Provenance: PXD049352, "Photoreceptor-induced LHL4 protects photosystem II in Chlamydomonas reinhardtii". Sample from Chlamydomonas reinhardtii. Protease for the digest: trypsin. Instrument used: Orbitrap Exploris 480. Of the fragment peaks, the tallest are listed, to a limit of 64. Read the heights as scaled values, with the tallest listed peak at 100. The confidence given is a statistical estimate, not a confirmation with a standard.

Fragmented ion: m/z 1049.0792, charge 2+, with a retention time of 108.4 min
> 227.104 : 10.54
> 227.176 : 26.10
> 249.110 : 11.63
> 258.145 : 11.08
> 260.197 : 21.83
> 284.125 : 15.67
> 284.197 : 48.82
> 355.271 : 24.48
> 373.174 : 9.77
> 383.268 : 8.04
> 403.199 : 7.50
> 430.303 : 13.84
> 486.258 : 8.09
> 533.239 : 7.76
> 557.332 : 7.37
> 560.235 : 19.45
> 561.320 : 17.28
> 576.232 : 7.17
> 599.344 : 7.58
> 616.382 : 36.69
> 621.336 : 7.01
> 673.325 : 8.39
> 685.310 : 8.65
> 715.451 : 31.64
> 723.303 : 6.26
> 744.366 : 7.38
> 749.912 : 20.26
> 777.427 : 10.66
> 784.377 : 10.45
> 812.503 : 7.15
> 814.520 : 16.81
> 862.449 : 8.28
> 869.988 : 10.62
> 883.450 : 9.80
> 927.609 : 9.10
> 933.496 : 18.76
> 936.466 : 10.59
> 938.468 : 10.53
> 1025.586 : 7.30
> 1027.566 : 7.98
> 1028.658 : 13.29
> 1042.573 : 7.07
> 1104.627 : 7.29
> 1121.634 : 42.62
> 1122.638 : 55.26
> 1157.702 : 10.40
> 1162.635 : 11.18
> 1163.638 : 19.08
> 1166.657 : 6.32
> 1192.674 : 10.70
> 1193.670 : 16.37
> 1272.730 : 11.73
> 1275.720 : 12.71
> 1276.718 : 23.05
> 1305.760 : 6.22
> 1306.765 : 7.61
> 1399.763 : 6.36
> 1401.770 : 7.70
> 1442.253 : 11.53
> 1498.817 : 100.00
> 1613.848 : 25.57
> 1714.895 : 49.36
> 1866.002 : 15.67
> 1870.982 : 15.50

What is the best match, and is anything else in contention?
IIGVTDPEDETLVVWGILK
Match confidence: 0.99

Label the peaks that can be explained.
1498.817 → y13
1714.895 → y15
284.197 → b3
616.382 → y5
715.451 → y6
227.176 → b2
1613.848 → y14
355.271 → y3-18
260.197 → y2
749.912 → y13(2+)
814.520 → y7
1870.982 → y17
430.303 → y4
1028.658 → y9
1272.730 → y11
258.145 → internal GVT
227.104 → internal PE
1157.702 → y10
373.174 → internal GVTD
927.609 → y8
685.310 → internal PEDETL
383.268 → b4
1401.770 → y12
599.344 → b6

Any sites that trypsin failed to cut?
No site was missed.